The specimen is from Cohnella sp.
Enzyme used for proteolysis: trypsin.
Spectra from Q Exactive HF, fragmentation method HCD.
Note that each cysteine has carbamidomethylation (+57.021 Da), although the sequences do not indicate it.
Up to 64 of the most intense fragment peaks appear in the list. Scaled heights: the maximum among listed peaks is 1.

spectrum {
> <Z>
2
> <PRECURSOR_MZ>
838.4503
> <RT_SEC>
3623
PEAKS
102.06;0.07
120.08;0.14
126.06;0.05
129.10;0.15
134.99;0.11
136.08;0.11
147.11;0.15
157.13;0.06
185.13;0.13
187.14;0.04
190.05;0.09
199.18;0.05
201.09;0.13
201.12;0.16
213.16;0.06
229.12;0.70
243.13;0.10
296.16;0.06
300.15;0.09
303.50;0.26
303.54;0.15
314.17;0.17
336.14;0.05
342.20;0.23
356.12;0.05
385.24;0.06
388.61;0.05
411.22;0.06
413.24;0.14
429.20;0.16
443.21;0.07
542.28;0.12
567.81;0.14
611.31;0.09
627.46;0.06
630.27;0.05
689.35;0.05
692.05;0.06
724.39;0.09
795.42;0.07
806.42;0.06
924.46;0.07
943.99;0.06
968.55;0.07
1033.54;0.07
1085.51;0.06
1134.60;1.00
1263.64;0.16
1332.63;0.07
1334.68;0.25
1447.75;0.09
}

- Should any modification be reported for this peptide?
  No, nothing to report.

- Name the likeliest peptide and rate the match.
  VEIAEPLEALAETYK 0.90

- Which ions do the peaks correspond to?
  102.06 E immonium
129.10 y1-18
136.08 Y immonium
147.11 y1
157.13 internal-IA-28
185.13 internal-IA
201.09 internal-AE
201.12 a2
229.12 b2
243.13 internal-EI
296.16 internal-EIA-18
314.17 internal-EIA
342.20 b3
385.24 a4
411.22 y3
413.24 b4
443.21 internal-EIAE
542.28 b5
567.81 y10^2
611.31 y5
724.39 y6
795.42 y7
924.46 y8
1134.60 y10
1263.64 y11
1334.68 y12
1447.75 y13

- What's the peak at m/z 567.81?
  The ion y10^2 gives the peak at m/z 567.81; it corresponds to the last 10 residues (PLEALAETYK), charge 2+.

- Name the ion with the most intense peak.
  m/z 1134.60 is labelled y10, which refers to the last 10 residues (PLEALAETYK), charge 1+.

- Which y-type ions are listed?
  y1, y3, y5, y6, y7, y8, y10, y11, y12 and y13.

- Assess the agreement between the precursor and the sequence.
  Using the theoretical m/z of 838.4431, one obtains an error of +8.6 ppm.